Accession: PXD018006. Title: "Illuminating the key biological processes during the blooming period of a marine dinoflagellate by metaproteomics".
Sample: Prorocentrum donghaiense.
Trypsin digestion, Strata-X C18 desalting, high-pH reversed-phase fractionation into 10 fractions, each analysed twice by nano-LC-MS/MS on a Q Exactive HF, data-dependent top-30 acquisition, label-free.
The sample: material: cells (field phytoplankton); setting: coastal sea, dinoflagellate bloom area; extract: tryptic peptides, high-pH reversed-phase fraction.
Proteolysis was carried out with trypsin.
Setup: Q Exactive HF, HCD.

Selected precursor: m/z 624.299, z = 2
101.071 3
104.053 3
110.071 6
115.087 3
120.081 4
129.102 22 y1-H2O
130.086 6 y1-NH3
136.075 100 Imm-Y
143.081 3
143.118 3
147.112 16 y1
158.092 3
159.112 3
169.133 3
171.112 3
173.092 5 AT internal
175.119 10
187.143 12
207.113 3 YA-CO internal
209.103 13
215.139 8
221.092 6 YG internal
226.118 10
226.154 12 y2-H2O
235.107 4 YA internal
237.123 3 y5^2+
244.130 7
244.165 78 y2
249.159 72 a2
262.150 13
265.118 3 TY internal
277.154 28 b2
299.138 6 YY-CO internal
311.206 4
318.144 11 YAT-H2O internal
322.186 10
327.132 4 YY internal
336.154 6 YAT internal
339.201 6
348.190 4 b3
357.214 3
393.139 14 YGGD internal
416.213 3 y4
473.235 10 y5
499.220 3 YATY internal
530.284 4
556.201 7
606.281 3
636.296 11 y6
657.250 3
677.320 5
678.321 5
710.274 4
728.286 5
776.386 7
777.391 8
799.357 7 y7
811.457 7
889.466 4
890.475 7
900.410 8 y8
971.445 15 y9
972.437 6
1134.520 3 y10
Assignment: LYATYYGGDPK
How sure: very high, 99%
PTMs: none
Molecular formula: C59H82N12O18
Cleavages seen: 9 of 10
Residues whose order the peaks leave open: G8-D9